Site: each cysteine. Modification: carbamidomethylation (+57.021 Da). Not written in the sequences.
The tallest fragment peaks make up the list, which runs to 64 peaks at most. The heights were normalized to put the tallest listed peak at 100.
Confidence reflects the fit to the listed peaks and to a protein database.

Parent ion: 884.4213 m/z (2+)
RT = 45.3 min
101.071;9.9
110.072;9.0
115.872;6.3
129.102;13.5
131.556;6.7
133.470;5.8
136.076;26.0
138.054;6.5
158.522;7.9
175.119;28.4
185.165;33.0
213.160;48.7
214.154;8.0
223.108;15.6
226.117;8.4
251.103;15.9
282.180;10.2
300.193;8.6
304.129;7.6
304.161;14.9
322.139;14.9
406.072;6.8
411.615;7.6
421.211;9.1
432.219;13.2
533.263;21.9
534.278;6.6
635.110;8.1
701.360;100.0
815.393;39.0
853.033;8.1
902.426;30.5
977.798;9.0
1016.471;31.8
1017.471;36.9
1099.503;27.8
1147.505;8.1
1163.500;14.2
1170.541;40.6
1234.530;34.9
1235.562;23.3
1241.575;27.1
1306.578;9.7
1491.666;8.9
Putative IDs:
#1 VLSYAAM(+15.99)NSNPATQER | 99%
Modified residues: oxidation on M7
Precursor error: +1.3 ppm
Backbone bonds with an ion: 12 of 15
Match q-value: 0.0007
From protein: Uncharacterized protein (D9Q98_003764, A0A9D4TTC4)
Position in protein: 99-114
Taxon: Chlorella vulgaris
Precursor neutral mass: 1766.828 Da
Order taken from the database: V1-L2, Y4-A5, P11-A12
Explained peaks:
101.071;9.9 [imm(Q)]
110.072;9.0 [?]
115.872;6.3 [?]
129.102;13.5 [?]
131.556;6.7 [?]
133.470;5.8 [?]
136.076;26.0 [imm(Y)]
138.054;6.5 [?]
158.522;7.9 [?]
175.119;28.4 [y(1)]
185.165;33.0 [a(2)]
213.160;48.7 [b(2)]
214.154;8.0 [?]
223.108;15.6 [int. SY-CO]
226.117;8.4 [?]
251.103;15.9 [int. SY]
282.180;10.2 [b(3)-H2O]
300.193;8.6 [b(3)]
304.129;7.6 [int. SYA-H2O]
304.161;14.9 [y(2)]
322.139;14.9 [int. SYA]
406.072;6.8 [?]
411.615;7.6 [?]
421.211;9.1 [?]
432.219;13.2 [y(3)]
533.263;21.9 [y(4)]
534.278;6.6 [?]
635.110;8.1 [?]
701.360;100.0 [y(6)]
815.393;39.0 [y(7)]
853.033;8.1 [?]
902.426;30.5 [y(8)]
977.798;9.0 [?]
1016.471;31.8 [y(9)]
1017.471;36.9 [y(9) isotope]
1099.503;27.8 [y(10)-CH4SO]
1147.505;8.1 [b(11)-NH3]
1163.500;14.2 [y(10)]
1170.541;40.6 [y(11)-CH4SO]
1234.530;34.9 [y(11)]
1235.562;23.3 [b(12)]
1241.575;27.1 [y(12)-CH4SO]
1306.578;9.7 [?]
1491.666;8.9 [y(14)-CH4SO]

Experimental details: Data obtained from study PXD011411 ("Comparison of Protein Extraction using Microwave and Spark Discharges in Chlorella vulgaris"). The analysed material came from Chlorella vulgaris. The sample: material: whole cells; treatment: spark discharge; extract: pellet; time: directly processed. The proteins had been digested by trypsin. Fragmentation: HCD; instrument: Q Exactive.